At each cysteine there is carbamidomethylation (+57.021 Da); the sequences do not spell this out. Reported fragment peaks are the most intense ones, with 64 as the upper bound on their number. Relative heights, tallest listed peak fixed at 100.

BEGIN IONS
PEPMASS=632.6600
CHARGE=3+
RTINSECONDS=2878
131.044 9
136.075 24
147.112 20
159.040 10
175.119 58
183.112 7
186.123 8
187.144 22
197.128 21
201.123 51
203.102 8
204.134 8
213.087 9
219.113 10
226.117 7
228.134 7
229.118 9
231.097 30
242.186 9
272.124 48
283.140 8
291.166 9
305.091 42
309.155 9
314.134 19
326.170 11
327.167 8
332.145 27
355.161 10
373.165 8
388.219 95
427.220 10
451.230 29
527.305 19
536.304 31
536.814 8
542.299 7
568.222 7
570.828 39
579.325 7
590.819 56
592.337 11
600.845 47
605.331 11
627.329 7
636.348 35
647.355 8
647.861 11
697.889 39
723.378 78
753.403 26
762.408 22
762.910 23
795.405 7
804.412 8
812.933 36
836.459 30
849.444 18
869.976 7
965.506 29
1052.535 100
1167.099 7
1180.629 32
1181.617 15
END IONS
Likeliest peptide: [Carbamyl]-DLTETLKSELSGKFER
How sure: 0.99
Mods: carbamylation on the N-terminus | Monoisotopic mass: 1894.9636 Da | Mass error: -2.9 ppm | Share of listed intensity explained: 61% | Backbone bonds with an ion: 14 of 15 | Order not shown by the fragments: F14-E15
Peak identities: 131.044 a1, 159.040 b1, 175.119 y1, 183.112 int LS-H2O, 186.123 int GK, 201.123 int LS, 203.102 int TE-CO, 213.087 int TE-H2O, 226.117 y3++, 231.097 int TE, 242.186 int LK, 272.124 b2, 314.134 int TET-H2O, 332.145 int TET, 355.161 b3-H2O, 451.230 y3, 579.325 y4, 590.819 y10++, 636.348 y5, 647.355 y11++, 647.861 y11++ isotope, 697.889 y12++, 723.378 y6, 753.403 y13-H2O++, 762.408 y13++, 762.910 y13++ isotope, 804.412 y14-NH3++, 812.933 y14++, 836.459 y7, 965.506 y8, 1052.535 y9, 1180.629 y10

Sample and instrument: The sample originates from Homo sapiens. Recorded for this sample: material: lung tissue; clinical group: lung squamous cell carcinoma tumor; method: label-free LC-MS/MS, Q Exactive, basic reversed-phase fractionation; fraction: bRPLC fraction 01. For digestion, trypsin was used. Fragment ions were generated by HCD.